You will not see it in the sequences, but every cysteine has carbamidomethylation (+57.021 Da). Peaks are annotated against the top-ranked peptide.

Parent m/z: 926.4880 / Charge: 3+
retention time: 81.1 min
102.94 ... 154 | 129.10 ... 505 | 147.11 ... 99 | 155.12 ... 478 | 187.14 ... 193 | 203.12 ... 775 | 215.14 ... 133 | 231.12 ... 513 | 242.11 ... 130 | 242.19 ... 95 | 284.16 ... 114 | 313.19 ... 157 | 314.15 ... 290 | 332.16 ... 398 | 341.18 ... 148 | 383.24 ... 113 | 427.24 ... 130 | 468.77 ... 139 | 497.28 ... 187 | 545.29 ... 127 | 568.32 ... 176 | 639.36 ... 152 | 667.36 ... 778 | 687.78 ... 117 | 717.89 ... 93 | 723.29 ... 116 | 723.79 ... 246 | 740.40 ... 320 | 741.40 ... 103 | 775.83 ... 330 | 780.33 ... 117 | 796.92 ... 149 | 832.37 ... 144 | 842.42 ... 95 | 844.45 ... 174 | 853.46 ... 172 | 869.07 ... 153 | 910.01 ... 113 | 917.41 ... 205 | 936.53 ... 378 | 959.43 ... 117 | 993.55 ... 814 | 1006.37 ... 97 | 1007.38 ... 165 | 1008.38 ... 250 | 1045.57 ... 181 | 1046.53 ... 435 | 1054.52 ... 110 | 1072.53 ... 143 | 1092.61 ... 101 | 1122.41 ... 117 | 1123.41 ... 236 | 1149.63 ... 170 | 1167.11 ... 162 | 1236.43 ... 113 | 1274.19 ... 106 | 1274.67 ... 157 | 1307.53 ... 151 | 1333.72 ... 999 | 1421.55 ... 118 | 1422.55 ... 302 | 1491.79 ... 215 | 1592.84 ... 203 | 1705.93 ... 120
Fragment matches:
m/z 147.11: y1 +K
m/z 383.24: y3 +HV
m/z 568.32: y5 +GQ
m/z 639.36: y6 +A
m/z 740.40: y7 +T
m/z 936.53: y9 +PV
m/z 468.77: y9^2+
m/z 993.55: y10 +G
m/z 497.28: y10^2+
m/z 1092.61: y11 +V
m/z 1149.63: y12 +G
m/z 1333.72: y14 +PS
m/z 667.36: y14^2+
m/z 717.89: y15^2+ +T
m/z 1491.79: y16 +G
m/z 1592.84: y17 +T
m/z 796.92: y17^2+
m/z 1705.93: y18 +L
m/z 853.46: y18^2+
m/z 910.01: y19^2+ +I
m/z 1045.57: y22^2+ +GDV
m/z 1167.11: y24^2+ +NE
m/z 231.12: b2 +VM
m/z 332.16: b3 +T
m/z 1072.53: b10
m/z 129.10: y1-H2O
m/z 844.45: y18-H2O^2+
m/z 314.15: b3-H2O
m/z 427.24: b4-H2O
m/z 1054.52: b10-H2O
m/z 203.12: a2
m/z 187.14: int. TL-CO
m/z 215.14: int. TL
m/z 242.11: int. PSG
m/z 341.18: int. PSGV
Sequences that fit:
#1 VMTLNEGDVILTGTPSGVGPVTAGQHVK, 0.99
Cleavages seen: 19 of 27
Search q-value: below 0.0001
Observed mass: 2776.442 Da
Order not fixed by the main ion series: V1-M2, N5-E6, G7-V9, P15-S16, P20-V21, G24-Q25, H26-V27

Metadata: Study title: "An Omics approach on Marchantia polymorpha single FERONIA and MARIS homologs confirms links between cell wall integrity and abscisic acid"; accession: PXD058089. In terms of species, the sample is from Marchantia polymorpha. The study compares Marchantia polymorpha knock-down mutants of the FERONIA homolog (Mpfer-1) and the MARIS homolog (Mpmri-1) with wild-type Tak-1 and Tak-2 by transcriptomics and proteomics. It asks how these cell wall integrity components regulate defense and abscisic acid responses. Sample details: run type: fraction series; material: thallus with rhizoids; pooled conditions: Tak-1, Tak-2, Mpfer-1, Mpmri-1; extract: strong cation exchange fractionation; fraction: SCX fraction 8. Proteolytic enzyme: trypsin. Instrument = Q Exactive Plus; fragmentation = HCD.